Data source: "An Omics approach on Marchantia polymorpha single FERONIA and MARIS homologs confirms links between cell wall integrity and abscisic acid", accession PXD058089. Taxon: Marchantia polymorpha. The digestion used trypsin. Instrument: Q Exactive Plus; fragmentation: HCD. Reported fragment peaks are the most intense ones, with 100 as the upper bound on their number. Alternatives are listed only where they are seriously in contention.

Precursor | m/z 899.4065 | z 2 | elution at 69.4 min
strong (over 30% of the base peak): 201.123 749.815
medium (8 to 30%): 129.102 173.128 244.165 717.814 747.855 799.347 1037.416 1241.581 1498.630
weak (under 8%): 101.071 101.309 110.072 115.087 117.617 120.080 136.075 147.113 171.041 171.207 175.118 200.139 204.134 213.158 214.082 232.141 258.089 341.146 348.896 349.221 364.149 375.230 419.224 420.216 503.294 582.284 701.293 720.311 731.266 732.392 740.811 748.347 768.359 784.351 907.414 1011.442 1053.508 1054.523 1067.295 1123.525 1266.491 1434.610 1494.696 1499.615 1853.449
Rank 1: SIVPGGEM[+15.9949]QDWYSQGK
Chance of being right: 0.99
Modifications: oxidation on M8
Backbone bonds with an ion: 9 of 15
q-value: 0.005
Measured neutral mass: 1796.798 Da
Residues the ladder does not order: S1-I2, G5-M8, Q9-D10, S13-Q14
Annotated peaks: y(13)²⁺ at 749.815 | b(2) at 201.123 | y(13) at 1498.630 | y(13)-CH4SO²⁺ at 717.814 | y(1)-H2O at 129.102 | a(2) at 173.128 | y(14)²⁺ at 799.347 | y(2) at 204.134 | imm(Y) at 136.075 | y(6) at 768.359 | y(1) at 147.113 | y(4) at 419.224 | imm(Q) at 101.071 | y(12)²⁺ at 701.293 | y(5) at 582.284 | internal IV at 213.158 | y(13)-H2O²⁺ at 740.811 | y(8) at 1011.442 | internal PGGE at 341.146